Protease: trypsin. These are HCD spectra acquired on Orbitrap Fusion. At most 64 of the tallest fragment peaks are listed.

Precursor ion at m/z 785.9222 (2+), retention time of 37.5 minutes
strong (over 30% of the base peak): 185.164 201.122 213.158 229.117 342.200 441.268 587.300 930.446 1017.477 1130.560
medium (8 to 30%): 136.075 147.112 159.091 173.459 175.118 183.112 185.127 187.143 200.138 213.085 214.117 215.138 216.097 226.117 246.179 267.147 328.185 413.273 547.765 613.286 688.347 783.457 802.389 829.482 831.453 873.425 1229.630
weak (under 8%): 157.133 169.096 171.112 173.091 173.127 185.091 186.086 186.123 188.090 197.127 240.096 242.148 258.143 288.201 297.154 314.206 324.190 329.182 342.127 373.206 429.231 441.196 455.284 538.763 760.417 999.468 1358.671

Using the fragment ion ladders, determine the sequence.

Converting the precursor at m/z 785.9222 (2+) to neutral mass gives 1569.830 Da.

We read the y series from the C-terminus, starting from water plus a proton (19.018):
y1 147.112: +128.094 = K
y2 246.179: +99.067 = V
y? 587.300: +341.121 = a gap of unknown composition
y? 688.347: +101.047 = T
y? 802.389: +114.042 = N
y? 873.425: +71.036 = A
y? 930.446: +57.021 = G
y? 1017.477: +87.031 = S
y? 1130.560: +113.083 = L/I
y? 1229.630: +99.070 = V
y? 1358.671: +129.041 = E
From the final y ion to the whole peptide (MH+): 212.17 = a gap that may be L/I + V (this step gives no order)

The b series is read from the N-terminus and starts from a proton (1.007):
b2 213.158: +212.151 = a gap that may be L/I + V (this step gives no order)
b3 342.200: +129.042 = E
b4 441.268: +99.068 = V

Putting the steps together: [212.151 Da]EVLSGANT[341.121 Da]VK. This is not a full sequence. Read L as L or I.

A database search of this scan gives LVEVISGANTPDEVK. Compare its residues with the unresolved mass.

LV weighs 212.152, for the gap of 212.151.
PDE weighs 341.122, for the gap of 341.121.
The whole peptide comes to 1569.825 Da, against 1569.830 measured.

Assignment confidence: 99%
Fragment annotation: 147.112 [y1]; 173.127 [internal IS-CO]; 183.112 [internal IS-H2O]; 185.091 [internal PD-CO]; 185.164 [a2]; 186.086 [internal AN]; 201.122 [internal IS]; 213.085 [internal PD]; 213.158 [b2]; 216.097 [internal NT]; 229.117 [internal VE]; 246.179 [y2]; 258.143 [internal ISG]; 314.206 [a3]; 324.190 [b3-H2O]; 328.185 [internal VEV]; 329.182 [internal ISGA]; 342.127 [internal PDE]; 342.200 [b3]; 413.273 [a4]; 429.231 [internal EVIS]; 441.196 [internal PDEV]; 441.268 [b4]; 587.300 [y5]; 688.347 [y6]; 802.389 [y7]; 873.425 [y8]; 930.446 [y9]; 999.468 [y10-H2O]; 1017.477 [y10]; 1130.560 [y11]; 1229.630 [y12]; 1358.671 [y13]